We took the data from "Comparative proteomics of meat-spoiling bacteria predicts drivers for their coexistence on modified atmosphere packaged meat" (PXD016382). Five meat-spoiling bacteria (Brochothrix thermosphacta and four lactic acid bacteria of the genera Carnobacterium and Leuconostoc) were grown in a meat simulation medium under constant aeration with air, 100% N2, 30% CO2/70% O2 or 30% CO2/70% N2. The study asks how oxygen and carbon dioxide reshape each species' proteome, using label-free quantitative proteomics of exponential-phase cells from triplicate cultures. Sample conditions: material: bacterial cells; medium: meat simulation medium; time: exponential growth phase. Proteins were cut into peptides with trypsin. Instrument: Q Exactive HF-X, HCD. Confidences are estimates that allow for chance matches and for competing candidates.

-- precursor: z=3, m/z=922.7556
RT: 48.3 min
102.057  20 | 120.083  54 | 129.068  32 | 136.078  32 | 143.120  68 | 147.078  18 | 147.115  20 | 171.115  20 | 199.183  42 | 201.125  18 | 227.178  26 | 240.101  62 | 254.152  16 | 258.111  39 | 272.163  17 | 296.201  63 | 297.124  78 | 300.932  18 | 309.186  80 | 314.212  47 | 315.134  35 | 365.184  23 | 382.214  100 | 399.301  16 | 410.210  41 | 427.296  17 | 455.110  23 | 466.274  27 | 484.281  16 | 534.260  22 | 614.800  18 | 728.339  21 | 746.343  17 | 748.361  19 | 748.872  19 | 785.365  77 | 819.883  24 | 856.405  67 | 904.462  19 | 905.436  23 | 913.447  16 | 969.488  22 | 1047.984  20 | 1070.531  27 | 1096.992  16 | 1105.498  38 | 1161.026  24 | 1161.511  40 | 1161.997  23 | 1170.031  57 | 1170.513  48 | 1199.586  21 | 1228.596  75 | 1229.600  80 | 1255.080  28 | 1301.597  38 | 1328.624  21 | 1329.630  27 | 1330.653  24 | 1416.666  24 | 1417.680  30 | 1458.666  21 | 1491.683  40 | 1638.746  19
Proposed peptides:
- EQGIEDNNDLFYEETLAGGHGTNDK [0.99]
Molecular formula: C116H172N32O47
Error: +14.3 ppm
Explained intensity: 52%
Backbone bonds with an ion: 16 of 24
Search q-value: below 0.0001
Assignments:
a1	102.057
imm. F	120.083
internal AG	129.068
imm. Y	136.078
internal GI-CO	143.120
y1	147.115
internal GI	171.115
b2-H2O	240.101
b2	258.111
b3-H2O	297.124
b3	315.134
b4-H2O	410.210
y5	534.260
y7	728.339
y14²⁺	746.343
y8	785.365
y15²⁺	819.883
y9	856.405
y10	969.488
y19²⁺	1047.984
y11	1070.531
y20-NH3²⁺	1096.992
y20²⁺	1105.498
y21-H2O²⁺	1161.026
y21-NH3²⁺	1161.511
y21²⁺	1170.031
y12	1199.586
y23²⁺	1255.080
y13	1328.624
y13 iso1	1329.630
y14	1491.683
y15	1638.746